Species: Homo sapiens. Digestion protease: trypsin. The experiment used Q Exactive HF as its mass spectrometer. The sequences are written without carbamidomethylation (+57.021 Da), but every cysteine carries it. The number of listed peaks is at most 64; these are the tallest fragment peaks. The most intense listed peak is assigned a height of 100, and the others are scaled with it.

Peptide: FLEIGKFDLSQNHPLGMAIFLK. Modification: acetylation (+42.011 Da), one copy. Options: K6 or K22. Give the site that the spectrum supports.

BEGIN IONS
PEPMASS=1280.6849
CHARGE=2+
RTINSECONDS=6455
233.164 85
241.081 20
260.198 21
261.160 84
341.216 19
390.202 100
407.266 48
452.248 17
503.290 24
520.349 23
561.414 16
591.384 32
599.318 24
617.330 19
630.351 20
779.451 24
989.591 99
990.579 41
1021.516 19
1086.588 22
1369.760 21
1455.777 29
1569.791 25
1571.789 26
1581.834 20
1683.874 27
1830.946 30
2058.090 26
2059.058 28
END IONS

K6 fits y3 at 407.266, y5 at 591.384 and y9 at 989.591; the alternative, K22, fails to. Modification site K6, peptide FLEIGK[Acetyl]FDLSQNHPLGMAIFLK.

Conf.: very strong, 99%
Assignments:
233.164,a2
260.198,y2
261.160,b2
341.216,int IGK[Acetyl]
390.202,b3
407.266,y3
503.290,b4
520.349,y4
591.384,y5
779.451,y7
989.591,y9
1455.777,y13
1571.789,b13
1683.874,y15
1830.946,y16
2058.090,y18